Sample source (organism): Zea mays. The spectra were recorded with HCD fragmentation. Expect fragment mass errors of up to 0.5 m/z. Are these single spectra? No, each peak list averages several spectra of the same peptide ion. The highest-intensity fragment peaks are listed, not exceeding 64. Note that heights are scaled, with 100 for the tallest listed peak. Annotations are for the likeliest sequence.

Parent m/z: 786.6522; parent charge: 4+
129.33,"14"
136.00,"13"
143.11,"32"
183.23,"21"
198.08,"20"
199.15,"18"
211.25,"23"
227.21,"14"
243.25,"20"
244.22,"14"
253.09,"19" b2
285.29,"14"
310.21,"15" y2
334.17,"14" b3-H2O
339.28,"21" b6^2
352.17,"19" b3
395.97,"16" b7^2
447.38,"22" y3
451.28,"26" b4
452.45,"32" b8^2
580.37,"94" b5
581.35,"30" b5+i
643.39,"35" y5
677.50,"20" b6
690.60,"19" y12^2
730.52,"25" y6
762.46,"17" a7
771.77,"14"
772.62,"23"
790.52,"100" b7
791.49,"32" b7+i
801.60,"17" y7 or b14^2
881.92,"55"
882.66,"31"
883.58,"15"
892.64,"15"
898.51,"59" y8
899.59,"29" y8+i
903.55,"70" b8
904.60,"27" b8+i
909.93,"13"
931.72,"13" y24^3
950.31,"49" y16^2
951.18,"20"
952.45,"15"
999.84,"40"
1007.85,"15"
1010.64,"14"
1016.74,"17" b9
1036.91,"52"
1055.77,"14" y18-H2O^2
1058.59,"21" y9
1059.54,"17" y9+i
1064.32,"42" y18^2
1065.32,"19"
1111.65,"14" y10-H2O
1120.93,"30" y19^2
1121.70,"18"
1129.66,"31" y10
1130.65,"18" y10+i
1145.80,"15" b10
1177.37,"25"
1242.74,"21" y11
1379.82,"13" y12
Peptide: HDVVEPILLEVDQ(deam)IYHLAC(cam)PASPVHYK
Probability: 0.99
Mods: deamidation on Q13 and carbamidomethylation on C19
Intensity explained: 65%
Order not shown by the fragments: H1-D2, D12-Y15, P20-A21, P23-V24, Y26-K27